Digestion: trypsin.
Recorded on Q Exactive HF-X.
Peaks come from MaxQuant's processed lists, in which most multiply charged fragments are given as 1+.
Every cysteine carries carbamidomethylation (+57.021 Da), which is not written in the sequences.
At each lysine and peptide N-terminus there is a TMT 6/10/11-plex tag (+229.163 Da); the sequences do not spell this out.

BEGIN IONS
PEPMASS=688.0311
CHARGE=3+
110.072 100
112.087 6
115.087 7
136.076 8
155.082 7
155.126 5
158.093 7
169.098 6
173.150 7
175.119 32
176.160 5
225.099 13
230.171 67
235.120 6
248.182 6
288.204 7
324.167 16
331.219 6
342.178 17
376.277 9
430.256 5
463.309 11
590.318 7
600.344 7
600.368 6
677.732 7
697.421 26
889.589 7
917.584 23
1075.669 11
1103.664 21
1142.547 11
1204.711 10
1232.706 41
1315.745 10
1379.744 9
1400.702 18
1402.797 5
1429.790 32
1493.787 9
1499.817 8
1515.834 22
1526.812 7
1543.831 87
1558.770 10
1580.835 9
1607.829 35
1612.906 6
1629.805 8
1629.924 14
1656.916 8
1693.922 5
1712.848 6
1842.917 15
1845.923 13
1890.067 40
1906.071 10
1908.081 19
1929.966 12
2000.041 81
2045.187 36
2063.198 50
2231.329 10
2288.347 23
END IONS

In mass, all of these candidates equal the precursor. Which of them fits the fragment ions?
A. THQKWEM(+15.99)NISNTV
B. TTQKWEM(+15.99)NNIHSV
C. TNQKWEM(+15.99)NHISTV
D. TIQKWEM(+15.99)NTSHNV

Pick B, TTQKWEM(+15.99)NNIHSV. How many b and y ions match? 1 for A, 8 for B, 1 for C and 2 for D.

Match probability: 99%
What each peak is:
m/z 110.07: immonium H
m/z 230.17: whole tag
m/z 324.17: y3-H2O
m/z 331.22: b1
m/z 342.18: y3
m/z 889.59: a4
m/z 917.58: b4
m/z 1075.67: a5
m/z 1103.66: b5
m/z 1204.71: a6
m/z 1232.71: b6
m/z 1315.75: b7-CH4SO
m/z 1379.74: b7
m/z 1429.79: b8-CH4SO
m/z 1493.79: b8
m/z 1543.83: b9-CH4SO
m/z 1607.83: b9
m/z 1656.92: b10-CH4SO